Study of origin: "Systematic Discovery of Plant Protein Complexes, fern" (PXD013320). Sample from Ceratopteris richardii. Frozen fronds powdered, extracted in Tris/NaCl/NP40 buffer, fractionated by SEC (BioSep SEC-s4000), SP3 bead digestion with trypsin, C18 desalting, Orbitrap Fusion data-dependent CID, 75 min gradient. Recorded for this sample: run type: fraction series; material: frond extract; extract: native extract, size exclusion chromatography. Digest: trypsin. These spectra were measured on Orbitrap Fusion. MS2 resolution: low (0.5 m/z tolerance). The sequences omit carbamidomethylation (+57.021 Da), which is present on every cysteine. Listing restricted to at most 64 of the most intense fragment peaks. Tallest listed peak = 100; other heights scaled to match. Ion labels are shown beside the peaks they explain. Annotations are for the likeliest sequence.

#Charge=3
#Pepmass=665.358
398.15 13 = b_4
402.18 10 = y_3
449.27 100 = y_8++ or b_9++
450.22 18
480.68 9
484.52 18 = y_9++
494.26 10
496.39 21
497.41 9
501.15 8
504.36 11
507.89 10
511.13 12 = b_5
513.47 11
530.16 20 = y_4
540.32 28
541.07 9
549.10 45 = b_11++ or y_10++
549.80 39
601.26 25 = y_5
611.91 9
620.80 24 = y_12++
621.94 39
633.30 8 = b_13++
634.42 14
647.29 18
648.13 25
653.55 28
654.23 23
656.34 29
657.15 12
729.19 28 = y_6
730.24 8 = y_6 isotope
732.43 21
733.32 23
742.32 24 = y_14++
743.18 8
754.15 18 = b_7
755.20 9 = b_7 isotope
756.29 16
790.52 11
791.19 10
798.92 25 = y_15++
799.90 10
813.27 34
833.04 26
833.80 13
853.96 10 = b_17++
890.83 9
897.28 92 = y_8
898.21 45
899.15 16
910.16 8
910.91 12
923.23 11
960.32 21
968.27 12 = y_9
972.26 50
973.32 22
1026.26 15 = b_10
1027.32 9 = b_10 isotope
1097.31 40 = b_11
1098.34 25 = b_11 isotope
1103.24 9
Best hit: QIGVIGWGSQAPAQAQNLR
Confidence: very high, 99%
Alternatives: nothing close
PTMs: none
Elemental formula: C87H140N28O26
Calculated monoisotopic mass: 1993.0494 Da
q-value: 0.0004